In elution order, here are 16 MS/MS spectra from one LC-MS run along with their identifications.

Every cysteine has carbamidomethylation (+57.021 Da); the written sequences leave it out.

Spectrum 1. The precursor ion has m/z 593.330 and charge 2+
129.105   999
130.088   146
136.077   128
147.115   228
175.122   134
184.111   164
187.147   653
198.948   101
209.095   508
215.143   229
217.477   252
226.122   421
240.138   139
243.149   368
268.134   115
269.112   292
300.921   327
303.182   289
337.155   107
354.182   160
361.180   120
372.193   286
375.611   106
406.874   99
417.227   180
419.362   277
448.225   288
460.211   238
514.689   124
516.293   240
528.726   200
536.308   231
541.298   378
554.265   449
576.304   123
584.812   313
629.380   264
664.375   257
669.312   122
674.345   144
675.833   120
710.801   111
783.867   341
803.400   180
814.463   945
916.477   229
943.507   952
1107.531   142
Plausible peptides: {"NKEGQLVNAGR": "confident"}
Mods: none | Theoretical neutral mass: 1184.6262 Da | Neutral mass: 1184.645 Da | Order not fixed by the main ion series: G4-Q5, A9-G10
Ion assignments:
  943.507 y9+
  814.463 y8+
  226.122 b2-NH3+
  243.149 b2+
  584.812 prec-NH3++
  303.182 y3+
  372.193 b3+
  629.380 y6+
  516.293 y5+
  536.308 y10++
  417.227 y4+
  354.182 b3-H2O+
  175.122 y1+

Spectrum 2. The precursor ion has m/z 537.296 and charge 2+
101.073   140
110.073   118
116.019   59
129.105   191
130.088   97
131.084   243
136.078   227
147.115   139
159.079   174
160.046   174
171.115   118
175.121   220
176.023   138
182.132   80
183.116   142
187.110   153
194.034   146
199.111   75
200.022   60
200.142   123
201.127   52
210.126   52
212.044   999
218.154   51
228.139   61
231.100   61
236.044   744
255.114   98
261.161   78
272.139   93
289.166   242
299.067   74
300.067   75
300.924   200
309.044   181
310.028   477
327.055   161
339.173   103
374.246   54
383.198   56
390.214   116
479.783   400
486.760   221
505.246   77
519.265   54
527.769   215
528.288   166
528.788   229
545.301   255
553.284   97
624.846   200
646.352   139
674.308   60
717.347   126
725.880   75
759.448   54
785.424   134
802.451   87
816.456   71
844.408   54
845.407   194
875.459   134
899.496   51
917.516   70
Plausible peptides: {"DRLAISENR": "confident"}
Mods: none | Theoretical neutral mass: 1072.5625 Da | Neutral mass: 1072.577 Da | Order not fixed by the main ion series: L3-I5, S6-E7
Ion assignments:
  479.783 y8++
  289.166 y2+
  528.788 prec-NH3++
  175.121 y1+
  528.288 prec-H2O++
  785.424 b7+
  255.114 b2-NH3+
  272.139 b2+
  802.451 y7+
  505.246 y4+

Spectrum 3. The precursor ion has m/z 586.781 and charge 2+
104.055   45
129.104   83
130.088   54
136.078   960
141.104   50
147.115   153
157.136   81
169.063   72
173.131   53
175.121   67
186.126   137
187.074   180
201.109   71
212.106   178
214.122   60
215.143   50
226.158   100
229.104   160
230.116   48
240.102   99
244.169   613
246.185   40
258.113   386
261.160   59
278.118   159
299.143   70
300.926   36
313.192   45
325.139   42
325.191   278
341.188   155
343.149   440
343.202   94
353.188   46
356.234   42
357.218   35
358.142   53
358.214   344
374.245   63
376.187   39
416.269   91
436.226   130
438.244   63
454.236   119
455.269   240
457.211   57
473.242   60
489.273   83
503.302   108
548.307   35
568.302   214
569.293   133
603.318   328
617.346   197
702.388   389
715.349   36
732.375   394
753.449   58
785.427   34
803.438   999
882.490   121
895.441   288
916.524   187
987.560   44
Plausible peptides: {"GGYYDNSGALR": "confident"}
Mods: none | Theoretical neutral mass: 1171.5258 Da | Neutral mass: 1171.547 Da | Order not fixed by the main ion series: G1-Y3, G8-L10
Ion assignments:
  136.078 Imm-Y
  732.375 y7+
  895.441 y8+
  617.346 y6+
  278.118 b3+
  503.302 y5+
  416.269 y4+
  175.121 y1+
  715.349 y7-NH3+
Another precursor seems to contribute: EGAITVNDQVK [z=2] - y1+ 147.115, b2+ 187.074, y2+ 246.185, b3+ 258.113, y3+ 374.245, y4+ 489.273, y5+ 603.318, y6+ 702.388, y7+ 803.438, y8+ 916.524, y9+ 987.560

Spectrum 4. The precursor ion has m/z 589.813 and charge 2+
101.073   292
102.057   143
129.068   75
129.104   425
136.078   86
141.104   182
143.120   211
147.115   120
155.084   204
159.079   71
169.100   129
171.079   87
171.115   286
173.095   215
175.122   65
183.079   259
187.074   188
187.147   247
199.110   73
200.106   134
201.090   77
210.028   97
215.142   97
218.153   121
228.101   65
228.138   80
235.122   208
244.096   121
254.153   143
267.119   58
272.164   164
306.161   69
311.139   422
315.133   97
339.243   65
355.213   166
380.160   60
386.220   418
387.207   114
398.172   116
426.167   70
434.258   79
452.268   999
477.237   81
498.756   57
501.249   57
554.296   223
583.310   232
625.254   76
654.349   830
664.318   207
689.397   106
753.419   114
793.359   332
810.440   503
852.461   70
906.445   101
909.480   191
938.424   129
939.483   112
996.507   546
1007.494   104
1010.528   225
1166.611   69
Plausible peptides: {"APTGYVLNTDK": "probable"}
Mods: none | Theoretical neutral mass: 1177.5979 Da | Neutral mass: 1177.611 Da | Order not fixed by the main ion series: V6-L7, N8-D10
Ion assignments:
  129.104 y1-H2O+
  1010.528 y9+
  554.296 y10++
  909.480 y8+
  141.104 a2+
  169.100 b2+
  147.115 y1+
  689.397 y6+
  136.078 Imm-Y
  477.237 y4+
  852.461 y7+
Another precursor seems to contribute: VATIEYDPNR [z=2] - b2+ 171.115, y1+ 175.122, b3+ 272.164, y3+ 386.220, y4+ 501.249, y5+ 664.318, y6+ 793.359, y7+ 906.445, y8+ 1007.494

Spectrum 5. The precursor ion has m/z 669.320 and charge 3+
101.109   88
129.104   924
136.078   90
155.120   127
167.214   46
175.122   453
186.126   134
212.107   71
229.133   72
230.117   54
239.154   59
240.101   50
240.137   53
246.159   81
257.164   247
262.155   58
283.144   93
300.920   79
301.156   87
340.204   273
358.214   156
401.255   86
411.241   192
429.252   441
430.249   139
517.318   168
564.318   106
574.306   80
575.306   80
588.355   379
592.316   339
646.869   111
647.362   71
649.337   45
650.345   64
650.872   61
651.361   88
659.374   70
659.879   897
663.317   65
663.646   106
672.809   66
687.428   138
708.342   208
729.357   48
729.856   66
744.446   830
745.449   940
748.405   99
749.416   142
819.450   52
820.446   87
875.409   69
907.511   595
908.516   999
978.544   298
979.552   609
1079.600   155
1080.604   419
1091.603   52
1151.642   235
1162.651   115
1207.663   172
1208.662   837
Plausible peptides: {"QQYEISNFCKPGYESR": "probable"}
Mods: only the fixed ones | Theoretical neutral mass: 2004.9000 Da | Neutral mass: 2004.938 Da | Order not fixed by the main ion series: Y3-E4, S6-K10, P11-E14
Ion assignments:
  175.122 y1+
  708.342 y6+
  663.646 prec-NH3+++
  136.078 Imm-Y
  101.109 Imm-K
  229.133 a2+
  875.409 y14++
  729.856 y12++ 13C
  672.809 y11++
  663.317 prec-H2O+++
  262.155 y2+
  240.101 b2-NH3+
  729.357 y12++
Another precursor seems to contribute: KGATAYGVASALAR [z=2] - b2+ 186.126, y2+ 246.159, b3+ 257.164, b4+ 358.214, b5+ 429.252, y5+ 517.318, y6+ 588.355, b6+ 592.316, b7+ 649.337, y7+ 687.428, y8+ 744.446, b8+ 748.405, b9+ 819.450, y9+ 907.511, y11+ 1079.600, y13+ 1207.663

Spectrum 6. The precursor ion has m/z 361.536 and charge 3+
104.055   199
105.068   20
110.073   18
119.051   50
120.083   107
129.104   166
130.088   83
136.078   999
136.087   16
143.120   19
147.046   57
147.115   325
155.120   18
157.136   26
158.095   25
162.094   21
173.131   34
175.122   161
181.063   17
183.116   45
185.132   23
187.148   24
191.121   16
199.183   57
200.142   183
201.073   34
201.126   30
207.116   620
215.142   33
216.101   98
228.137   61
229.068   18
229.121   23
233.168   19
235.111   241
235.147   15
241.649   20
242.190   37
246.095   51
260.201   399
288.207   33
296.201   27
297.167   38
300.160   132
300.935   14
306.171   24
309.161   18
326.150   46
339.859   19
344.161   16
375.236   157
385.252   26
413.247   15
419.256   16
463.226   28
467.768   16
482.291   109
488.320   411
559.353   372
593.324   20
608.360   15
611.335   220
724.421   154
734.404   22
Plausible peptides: {"MNIIEGHLR": "confident"}
Mods: none | Theoretical neutral mass: 1081.5702 Da | Neutral mass: 1081.586 Da | Order not fixed by the main ion series: M1-N2, G6-H7
Ion assignments:
  611.335 y5+
  104.055 Imm-M
  175.122 y1+
  724.421 y6+
  482.291 y4+
  246.095 b2+
  297.167 y5-H2O++
  288.207 y2+
  158.095 y1-NH3+
  306.171 y5++
  593.324 y5-H2O+
  241.649 y4++
  229.068 b2-NH3+
  110.073 Imm-H
  467.768 y8-NH3++
  419.256 y7++

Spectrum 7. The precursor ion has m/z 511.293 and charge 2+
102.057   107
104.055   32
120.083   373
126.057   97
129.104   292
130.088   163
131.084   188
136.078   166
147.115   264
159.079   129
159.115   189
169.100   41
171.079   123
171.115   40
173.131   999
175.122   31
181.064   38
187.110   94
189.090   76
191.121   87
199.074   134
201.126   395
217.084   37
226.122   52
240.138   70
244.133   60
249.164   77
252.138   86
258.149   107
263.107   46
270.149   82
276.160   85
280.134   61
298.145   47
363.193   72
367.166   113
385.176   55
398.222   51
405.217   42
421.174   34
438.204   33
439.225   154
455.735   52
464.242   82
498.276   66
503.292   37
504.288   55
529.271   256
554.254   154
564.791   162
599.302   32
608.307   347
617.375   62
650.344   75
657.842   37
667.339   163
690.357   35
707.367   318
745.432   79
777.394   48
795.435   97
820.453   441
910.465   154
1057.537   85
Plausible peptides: {"KDFILEEK": "probable", "SILGSVTSEK as its M+1 isotope": "unlikely"}
Different peptides fit this precursor.
Mods: none | Theoretical neutral mass: 1020.5492 Da | Neutral mass: 1020.571 Da | Order not fixed by the main ion series: K1-D2, F3-I4
Ion assignments (best match):
  120.083 Imm-F
  129.104 y1-H2O+
  147.115 y1+
  130.088 y1-NH3+
  258.149 y2-H2O+
  102.057 Imm-E
  276.160 y2+
  617.375 b5+
  244.133 b2+
  504.288 b4+
  226.122 b2-H2O+
Another precursor seems to contribute: ESVSAFDKIDYEK [z=3] - b2+ 217.084, y3+ 439.225, y4+ 554.254, y5+ 667.339, y6+ 795.435, y7+ 910.465, y8+ 1057.537

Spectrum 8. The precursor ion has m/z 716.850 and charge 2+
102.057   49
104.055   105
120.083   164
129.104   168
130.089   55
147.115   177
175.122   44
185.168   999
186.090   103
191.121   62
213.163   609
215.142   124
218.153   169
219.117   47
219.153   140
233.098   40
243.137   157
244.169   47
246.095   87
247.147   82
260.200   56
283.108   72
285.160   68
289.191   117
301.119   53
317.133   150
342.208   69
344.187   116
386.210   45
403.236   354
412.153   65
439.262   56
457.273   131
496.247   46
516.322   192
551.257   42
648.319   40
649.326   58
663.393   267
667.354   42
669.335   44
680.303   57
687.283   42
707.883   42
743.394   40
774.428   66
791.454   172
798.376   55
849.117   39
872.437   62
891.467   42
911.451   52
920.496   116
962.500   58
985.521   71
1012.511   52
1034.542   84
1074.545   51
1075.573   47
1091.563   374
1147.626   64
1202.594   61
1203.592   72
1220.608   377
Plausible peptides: {"MNAMLESFHQPK": "probable"}
Mods: none | Theoretical neutral mass: 1431.6639 Da | Neutral mass: 1431.685 Da | Order not fixed by the main ion series: M1-N2, S7-Q10
Ion assignments:
  147.115 y1+
  129.104 y1-H2O+
  120.083 Imm-F
  317.133 b3+
  104.055 Imm-M
  246.095 b2+
  985.521 y8+
  872.437 y7+
  130.089 y1-NH3+
  102.057 Imm-E
  244.169 y2+
  743.394 y6+

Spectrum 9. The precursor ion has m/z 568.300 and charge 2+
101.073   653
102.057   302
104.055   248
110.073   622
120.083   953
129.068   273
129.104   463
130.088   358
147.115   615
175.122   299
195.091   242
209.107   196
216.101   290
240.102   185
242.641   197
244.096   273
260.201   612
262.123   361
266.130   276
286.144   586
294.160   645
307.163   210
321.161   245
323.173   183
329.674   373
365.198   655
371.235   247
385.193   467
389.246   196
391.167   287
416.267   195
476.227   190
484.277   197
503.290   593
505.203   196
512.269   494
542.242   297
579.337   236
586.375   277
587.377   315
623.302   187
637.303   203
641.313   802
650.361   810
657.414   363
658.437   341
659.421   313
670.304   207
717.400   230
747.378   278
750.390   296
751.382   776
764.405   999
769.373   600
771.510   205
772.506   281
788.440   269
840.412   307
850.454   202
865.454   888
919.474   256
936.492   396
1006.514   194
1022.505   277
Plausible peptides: {"LGDVGDYIQR": "probable"}
Mods: none | Theoretical neutral mass: 1134.5669 Da | Neutral mass: 1134.585 Da | Order not fixed by the main ion series: G2-D3, G5-D6, I8-Q9
Ion assignments:
  751.382 y6+
  101.073 Imm-Q
  286.144 b3+
  175.122 y1+
  1022.505 y9+
  579.337 y4+
  850.454 y7+
  416.267 y3+
Another precursor seems to contribute: VGHAFEQATNFNELK [z=3] - y1+ 147.115, y2+ 260.201, b3+ 294.160, b4+ 365.198, y3+ 389.246, y4+ 503.290, b5+ 512.269, b6+ 641.313, y5+ 650.361, y6+ 764.405, b7+ 769.373, b8+ 840.412, y7+ 865.454, y8+ 936.492

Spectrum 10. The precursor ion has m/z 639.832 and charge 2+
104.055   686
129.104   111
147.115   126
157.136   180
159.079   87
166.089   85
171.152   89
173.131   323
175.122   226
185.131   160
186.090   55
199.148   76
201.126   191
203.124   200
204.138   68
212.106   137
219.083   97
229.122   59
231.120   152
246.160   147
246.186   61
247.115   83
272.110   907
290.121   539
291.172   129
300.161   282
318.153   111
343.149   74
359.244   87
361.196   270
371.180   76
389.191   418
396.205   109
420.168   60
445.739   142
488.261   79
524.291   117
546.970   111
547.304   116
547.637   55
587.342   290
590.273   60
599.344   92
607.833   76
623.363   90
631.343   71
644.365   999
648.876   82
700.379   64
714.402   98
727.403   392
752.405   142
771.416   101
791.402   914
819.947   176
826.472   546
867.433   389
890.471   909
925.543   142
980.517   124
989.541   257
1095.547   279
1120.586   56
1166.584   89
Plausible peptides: {"ASMVVM[Oxidation]GPMLAR": "confident"}
Mods: oxidation on M6 | Theoretical neutral mass: 1277.6294 Da | Neutral mass: 1277.649 Da | Order not fixed by the main ion series: A1-S2, P8-M9
Ion assignments:
  644.365 y6+
  791.402 y7+
  890.471 y8+
  272.110 b3-H2O+
  104.055 Imm-M
  826.472 y8-CH4SO+
  290.121 b3+
  389.191 b4+
  727.403 y7-CH4SO+
  587.342 y5+
  361.196 a4+
  989.541 y9+
  175.122 y1+
  203.124 int MV-CO
  231.120 int MV
  246.160 y2+
  925.543 y9-CH4SO+
  445.739 y8++
  318.153 int SMV
  396.205 y7++
  219.083 int SM
  171.152 int VV-CO
  359.244 y3+
  159.079 b2+
  247.115 int VM[Oxidation]
  488.261 b5+
  199.148 int VV
  607.833 prec-CH4SO++
  371.180 b4-H2O+
  1120.586 y10+
Another precursor seems to contribute: LADIDEVSYVR [z=2] - b2+ 185.131, b3+ 300.161, y4+ 524.291, y5+ 623.363, y6+ 752.405, y7+ 867.433, y8+ 980.517, y9+ 1095.547, y10+ 1166.584

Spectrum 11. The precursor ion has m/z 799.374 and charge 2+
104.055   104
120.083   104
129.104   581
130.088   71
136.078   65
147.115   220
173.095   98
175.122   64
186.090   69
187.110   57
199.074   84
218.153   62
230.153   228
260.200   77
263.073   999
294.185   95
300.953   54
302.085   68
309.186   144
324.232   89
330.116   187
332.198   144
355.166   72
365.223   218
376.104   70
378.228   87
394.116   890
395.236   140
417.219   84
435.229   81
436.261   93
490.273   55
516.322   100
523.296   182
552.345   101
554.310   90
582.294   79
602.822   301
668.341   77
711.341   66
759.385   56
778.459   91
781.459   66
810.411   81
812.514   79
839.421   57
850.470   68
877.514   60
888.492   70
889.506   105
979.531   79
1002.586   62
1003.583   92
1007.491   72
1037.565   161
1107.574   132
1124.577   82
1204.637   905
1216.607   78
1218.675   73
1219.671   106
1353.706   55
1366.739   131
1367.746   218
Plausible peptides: {"M[Oxidation]DMPGAEENLVTFK": "probable"}
Mods: oxidation on M1 | Theoretical neutral mass: 1596.7164 Da | Neutral mass: 1596.733 Da | Order not fixed by the main ion series: M1-D2, G5-A6, E8-V11
Ion assignments:
  263.073 b2+
  1204.637 y11+
  394.116 b3+
  129.104 y1-H2O+
  602.822 y11++
  147.115 y1+
  330.116 b3-CH4SO+
  395.236 y3+
  1107.574 y10+
  120.083 Imm-F
  104.055 Imm-M
  294.185 y2+
  199.074 b2-CH4SO+
  979.531 y8+
  668.341 y12++
  355.166 int PGAE
  130.088 y1-NH3+
  376.104 b3-H2O+
  850.470 y7+

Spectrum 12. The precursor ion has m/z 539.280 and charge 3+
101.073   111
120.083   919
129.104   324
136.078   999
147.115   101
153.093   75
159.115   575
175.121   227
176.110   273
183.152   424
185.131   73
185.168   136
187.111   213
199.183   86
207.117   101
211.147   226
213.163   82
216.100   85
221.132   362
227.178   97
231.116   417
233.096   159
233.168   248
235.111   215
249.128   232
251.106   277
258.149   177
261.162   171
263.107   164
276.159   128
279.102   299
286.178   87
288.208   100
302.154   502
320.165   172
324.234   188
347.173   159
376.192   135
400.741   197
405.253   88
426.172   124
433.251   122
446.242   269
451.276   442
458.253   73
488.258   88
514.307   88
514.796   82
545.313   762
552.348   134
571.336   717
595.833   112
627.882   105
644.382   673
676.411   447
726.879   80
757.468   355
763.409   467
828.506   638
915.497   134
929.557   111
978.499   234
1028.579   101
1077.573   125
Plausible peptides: {"YDFLVSQPFKDEK": "confident"}
Mods: none | Theoretical neutral mass: 1614.7930 Da | Neutral mass: 1614.818 Da | Order not fixed by the main ion series: P8-D11
Ion assignments:
  136.078 Imm-Y
  120.083 Imm-F
  763.409 y6+
  129.104 y1-H2O+
  279.102 b2+
  251.106 a2+
  446.242 y7++
  978.499 y8+
  258.149 y2-H2O+
  376.192 int DFL
  276.159 y2+
  1077.573 y9+
  426.172 b3+
  595.833 y10++
  101.073 Imm-Q
  147.115 y1+
  488.258 int PFKD
  726.879 y12++
Another precursor seems to contribute: FTALVVVGDR [z=2] - y1+ 175.121, b2+ 249.128, b3+ 320.165, y3+ 347.173, b4+ 433.251, y5+ 545.313, y6+ 644.382, y7+ 757.468, y8+ 828.506, y9+ 929.557

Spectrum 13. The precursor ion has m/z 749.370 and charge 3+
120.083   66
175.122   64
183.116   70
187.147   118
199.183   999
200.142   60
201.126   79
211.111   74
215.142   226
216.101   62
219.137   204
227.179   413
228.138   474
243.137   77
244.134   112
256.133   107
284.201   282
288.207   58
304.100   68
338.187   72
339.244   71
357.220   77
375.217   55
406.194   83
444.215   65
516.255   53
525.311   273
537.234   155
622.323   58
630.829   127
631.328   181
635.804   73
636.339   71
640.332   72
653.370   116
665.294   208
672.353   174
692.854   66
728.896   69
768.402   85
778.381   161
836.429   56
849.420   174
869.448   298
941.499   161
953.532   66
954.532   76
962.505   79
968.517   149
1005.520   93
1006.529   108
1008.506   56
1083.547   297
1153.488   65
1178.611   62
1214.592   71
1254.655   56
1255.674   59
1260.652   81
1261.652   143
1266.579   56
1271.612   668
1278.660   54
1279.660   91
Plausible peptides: {"ETSQEATSHAEILAIQMACR": "probable"}
Mods: only the fixed ones | Theoretical neutral mass: 2245.0467 Da | Neutral mass: 2245.088 Da | Order not fixed by the main ion series: E1-T2, S3-E5, A6-I12, A18-C19
Ion assignments:
  665.294 y5+
  849.420 y7+
  778.381 y6+
  537.234 y4+
  406.194 y3+
  962.505 y8+
  1153.488 b11-H2O+
  175.122 y1+
  1266.579 b12-H2O+
  1008.506 y18++
  836.429 y15++

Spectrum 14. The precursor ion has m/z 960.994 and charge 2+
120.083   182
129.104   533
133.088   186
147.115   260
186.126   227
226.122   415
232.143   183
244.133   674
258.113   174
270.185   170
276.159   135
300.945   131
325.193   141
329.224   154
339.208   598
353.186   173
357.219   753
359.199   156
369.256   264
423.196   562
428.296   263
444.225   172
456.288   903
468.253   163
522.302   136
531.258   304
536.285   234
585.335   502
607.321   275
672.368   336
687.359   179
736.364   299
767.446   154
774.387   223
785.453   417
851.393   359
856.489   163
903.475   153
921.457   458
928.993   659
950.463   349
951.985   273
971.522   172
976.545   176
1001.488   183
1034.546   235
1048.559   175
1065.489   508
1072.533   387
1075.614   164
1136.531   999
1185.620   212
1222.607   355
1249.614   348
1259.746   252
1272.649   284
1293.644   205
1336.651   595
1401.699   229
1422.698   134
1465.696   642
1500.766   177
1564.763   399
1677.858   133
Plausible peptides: {"DKLVESIADVDEAIM[Oxidation]EK": "confident"}
Mods: oxidation on M15 | Theoretical neutral mass: 1919.9398 Da | Neutral mass: 1919.973 Da | Order not fixed by the main ion series: none
Ion assignments:
  1136.531 y10+
  456.288 b4+
  357.219 b3+
  244.133 b2+
  928.993 prec-CH4SO++
  1465.696 y13+
  339.208 b3-H2O+
  1336.651 y12+
  423.196 y3+
  129.104 y1-H2O+
  1065.489 y9+
  585.335 b5+
  785.453 b7+
  226.122 b2-H2O+
  1564.763 y14+
  1072.533 y10-CH4SO+
  851.393 y7+
  950.463 y8+
  1249.614 y11+
  672.368 b6+
  736.364 y6+
  1272.649 y12-CH4SO+
  607.321 y5+
  951.985 prec-H2O++
  428.296 a4+
  147.115 y1+
  536.285 y4+
  1401.699 y13-CH4SO+
  1185.620 b11+
  1001.488 y9-CH4SO+
  1500.766 y14-CH4SO+
  971.522 b9+
  856.489 b8+
  359.199 y3-CH4SO+
  767.446 b7-H2O+
  329.224 a3+
  903.475 y16++
  276.159 y2+
  1677.858 y15+
Another precursor seems to contribute: EQLEEAGMIFSGVSPDGR [z=2] - y2+ 232.143, b2+ 258.113, y4+ 444.225, y5+ 531.258, y8+ 774.387, y9+ 921.457, y10+ 1034.546, y12+ 1222.607, y13+ 1293.644, y14+ 1422.698

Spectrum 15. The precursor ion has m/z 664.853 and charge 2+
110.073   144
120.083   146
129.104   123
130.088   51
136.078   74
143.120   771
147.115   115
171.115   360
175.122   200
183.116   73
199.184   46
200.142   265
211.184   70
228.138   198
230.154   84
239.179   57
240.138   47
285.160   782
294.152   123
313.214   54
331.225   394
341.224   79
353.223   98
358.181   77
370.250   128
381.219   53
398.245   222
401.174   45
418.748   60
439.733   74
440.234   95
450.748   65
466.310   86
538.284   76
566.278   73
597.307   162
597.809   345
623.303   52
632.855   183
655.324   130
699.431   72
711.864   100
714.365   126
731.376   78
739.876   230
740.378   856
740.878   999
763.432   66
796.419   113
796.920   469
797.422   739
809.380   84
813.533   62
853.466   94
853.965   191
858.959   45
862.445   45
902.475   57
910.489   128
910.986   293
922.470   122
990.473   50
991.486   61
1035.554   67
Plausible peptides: {"[Gln->pyro-Glu]-QVFAHGWLLM[Oxidation]K": "probable"}
Mods: cyclisation to pyroglutamate on the N-terminus and oxidation on M10 | Theoretical neutral mass: 1327.6747 Da | Neutral mass: 1327.691 Da | Order not fixed by the main ion series: Q1-F3
Ion assignments:
  632.855 prec-CH4SO++
  120.083 Imm-F
  110.073 Imm-H
  294.152 y2+
  129.104 y1-H2O+
  922.470 b8+
  147.115 y1+
  809.380 b7+
  230.154 y2-CH4SO+
  358.181 b3+
  538.284 a5+
  183.116 a2+
  566.278 b5+
  699.431 y6-CH4SO+
  1035.554 b9+
  763.432 y6+
  450.748 y7++
  418.748 y7-CH4SO++
  623.303 b6+
  130.088 y1-NH3+

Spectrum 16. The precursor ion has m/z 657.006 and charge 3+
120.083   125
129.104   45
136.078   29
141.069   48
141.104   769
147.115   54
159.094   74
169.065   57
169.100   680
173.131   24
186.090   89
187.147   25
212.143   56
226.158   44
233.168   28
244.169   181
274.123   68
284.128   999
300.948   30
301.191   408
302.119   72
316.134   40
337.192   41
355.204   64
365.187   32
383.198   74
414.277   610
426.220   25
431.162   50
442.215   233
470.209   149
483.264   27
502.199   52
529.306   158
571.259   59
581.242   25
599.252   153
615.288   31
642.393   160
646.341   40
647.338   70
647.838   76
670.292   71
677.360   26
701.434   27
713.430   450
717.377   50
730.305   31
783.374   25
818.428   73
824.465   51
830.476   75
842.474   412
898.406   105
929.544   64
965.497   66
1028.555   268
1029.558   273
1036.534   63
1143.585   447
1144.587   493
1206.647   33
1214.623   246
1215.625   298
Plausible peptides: {"ANTDTLFGLAFTAYQAHK": "probable"}
Mods: none | Theoretical neutral mass: 1967.9741 Da | Neutral mass: 1967.996 Da | Order not fixed by the main ion series: A1-N2, T3-L6, G8-L9, Y14-H17
Ion assignments:
  120.083 Imm-F
  186.090 b2+
  818.428 y7+
  965.497 y8+
  1036.534 y9+
  169.065 b2-NH3+
  147.115 y1+
  717.377 y6+
  129.104 y1-H2O+
  646.341 y5+
  1206.647 y11+
  136.078 Imm-Y
  677.360 y12++

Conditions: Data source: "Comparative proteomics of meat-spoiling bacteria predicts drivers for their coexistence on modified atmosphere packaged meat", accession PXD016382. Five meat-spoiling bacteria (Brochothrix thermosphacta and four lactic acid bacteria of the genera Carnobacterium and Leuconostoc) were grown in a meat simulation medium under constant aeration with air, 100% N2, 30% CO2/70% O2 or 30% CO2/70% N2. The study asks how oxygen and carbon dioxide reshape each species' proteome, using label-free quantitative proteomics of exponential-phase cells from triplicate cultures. Conditions of this sample: material: bacterial cells; medium: meat simulation medium; time: exponential growth phase. The protein sample was treated with trypsin for digestion. Instrument and fragmentation method: Q Exactive HF-X, HCD.